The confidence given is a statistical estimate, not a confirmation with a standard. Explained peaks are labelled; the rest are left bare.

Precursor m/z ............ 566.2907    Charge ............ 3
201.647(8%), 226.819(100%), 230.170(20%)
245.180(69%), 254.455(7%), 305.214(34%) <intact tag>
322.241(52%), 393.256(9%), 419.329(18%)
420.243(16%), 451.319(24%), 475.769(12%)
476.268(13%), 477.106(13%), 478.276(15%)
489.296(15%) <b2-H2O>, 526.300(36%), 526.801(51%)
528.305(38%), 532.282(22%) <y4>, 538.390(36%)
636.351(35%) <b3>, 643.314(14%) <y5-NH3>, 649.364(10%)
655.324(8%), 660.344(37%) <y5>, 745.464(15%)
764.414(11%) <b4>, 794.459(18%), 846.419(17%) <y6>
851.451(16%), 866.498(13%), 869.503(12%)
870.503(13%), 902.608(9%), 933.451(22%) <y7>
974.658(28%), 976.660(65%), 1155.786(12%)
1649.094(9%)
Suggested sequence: [TMTpro]-TTEQSWQQQTR
Confidence: confident, 99%
Close rivals: none close
Chemical formula: C65[13C]7H114N20[15N]2O25; Calculated mass: 1695.8501 Da; Explained intensity: 21%; Bonds covered: 5 of 10; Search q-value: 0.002; Observed mass: 1695.850 Da; Stretches of unproven order: T1-E3, Q8-R11

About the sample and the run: Cleaved with trypsin. Measured on Orbitrap Fusion Lumos.